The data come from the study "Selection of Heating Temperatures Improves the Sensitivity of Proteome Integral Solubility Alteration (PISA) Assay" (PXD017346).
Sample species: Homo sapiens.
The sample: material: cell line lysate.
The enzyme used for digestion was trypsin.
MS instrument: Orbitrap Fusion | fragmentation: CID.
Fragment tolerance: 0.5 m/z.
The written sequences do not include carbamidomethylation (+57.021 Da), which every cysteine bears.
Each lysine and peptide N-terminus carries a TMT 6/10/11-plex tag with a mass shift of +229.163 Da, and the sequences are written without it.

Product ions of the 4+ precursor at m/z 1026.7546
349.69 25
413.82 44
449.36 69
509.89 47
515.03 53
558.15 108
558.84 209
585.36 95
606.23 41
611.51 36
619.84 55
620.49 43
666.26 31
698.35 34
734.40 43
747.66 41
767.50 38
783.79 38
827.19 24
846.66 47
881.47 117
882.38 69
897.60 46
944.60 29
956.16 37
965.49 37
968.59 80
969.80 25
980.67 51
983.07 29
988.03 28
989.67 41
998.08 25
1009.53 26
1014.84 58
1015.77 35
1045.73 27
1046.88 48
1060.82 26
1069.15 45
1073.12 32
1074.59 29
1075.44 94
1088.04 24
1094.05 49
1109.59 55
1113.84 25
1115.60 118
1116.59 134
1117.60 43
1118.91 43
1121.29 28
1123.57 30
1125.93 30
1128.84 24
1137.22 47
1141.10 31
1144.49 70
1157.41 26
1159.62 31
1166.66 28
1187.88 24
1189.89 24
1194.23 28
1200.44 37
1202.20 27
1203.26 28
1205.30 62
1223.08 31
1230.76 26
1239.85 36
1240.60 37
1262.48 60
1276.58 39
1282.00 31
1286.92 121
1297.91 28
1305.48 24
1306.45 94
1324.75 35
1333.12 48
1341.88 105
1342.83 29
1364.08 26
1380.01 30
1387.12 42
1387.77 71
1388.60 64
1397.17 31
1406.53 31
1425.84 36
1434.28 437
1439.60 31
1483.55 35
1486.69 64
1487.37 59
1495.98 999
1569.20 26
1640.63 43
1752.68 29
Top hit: QNLLQAAGNVGQASGELLQQIGESDTDPHFQICASR with a sodium ion in place of a proton (+21.982 Da); the site is not settled
Conf.: 40%
Not ruled out: none
Peak labels: y9 1115.60; y7 881.47; y9++ 558.15; b3 585.36; b7 968.59; y7 iso1 882.38; b6 897.60; y6 734.40; y5 606.23; b4 698.35